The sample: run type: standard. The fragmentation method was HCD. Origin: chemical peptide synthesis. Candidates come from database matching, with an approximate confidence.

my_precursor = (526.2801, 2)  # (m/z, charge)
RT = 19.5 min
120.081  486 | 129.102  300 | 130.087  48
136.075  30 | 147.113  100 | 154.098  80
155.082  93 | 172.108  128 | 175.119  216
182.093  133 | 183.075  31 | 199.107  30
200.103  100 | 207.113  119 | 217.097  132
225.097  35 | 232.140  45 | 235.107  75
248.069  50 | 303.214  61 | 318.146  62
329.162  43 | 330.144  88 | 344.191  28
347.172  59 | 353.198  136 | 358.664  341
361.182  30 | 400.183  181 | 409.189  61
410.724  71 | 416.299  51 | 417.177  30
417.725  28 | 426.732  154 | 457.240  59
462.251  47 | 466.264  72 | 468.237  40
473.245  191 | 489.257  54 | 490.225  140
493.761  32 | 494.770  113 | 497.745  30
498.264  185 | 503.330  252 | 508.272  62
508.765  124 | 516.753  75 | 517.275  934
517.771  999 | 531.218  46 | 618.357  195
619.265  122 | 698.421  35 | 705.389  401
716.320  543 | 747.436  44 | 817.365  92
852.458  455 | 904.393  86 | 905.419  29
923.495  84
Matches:
#1 QAFSDSIKR [0.99]
Modifications: none
Precursor mass error: -0.2 ppm
Share of listed intensity explained: 60%
Cleavages seen: 8 of 8
Observed mass: 1050.546 Da
Ions assigned: 517.771 [precursor-NH3++]; 517.275 [precursor-H2O++]; 120.081 [immonium F]; 852.458 [y7]; 705.389 [y6]; 503.330 [y4]; 175.119 [y1]; 618.357 [y5]; 426.732 [y7++]; 353.198 [y6++]; 182.093 [b2-H2O]; 217.097 [internal FS-H2O]; 172.108 [a2]; 207.113 [internal FS-CO]; 200.103 [b2]; 330.144 [b3-NH3]; 923.495 [y8]; 235.107 [internal FS]; 303.214 [y2]; 347.172 [b3]; 416.299 [y3]; 462.251 [y8++]; 531.218 [b5-H2O]; 329.162 [b3-H2O]; 183.075 [b2-NH3]; 417.177 [b4-NH3]; 344.191 [y6-H2O++]; 417.725 [y7-H2O++]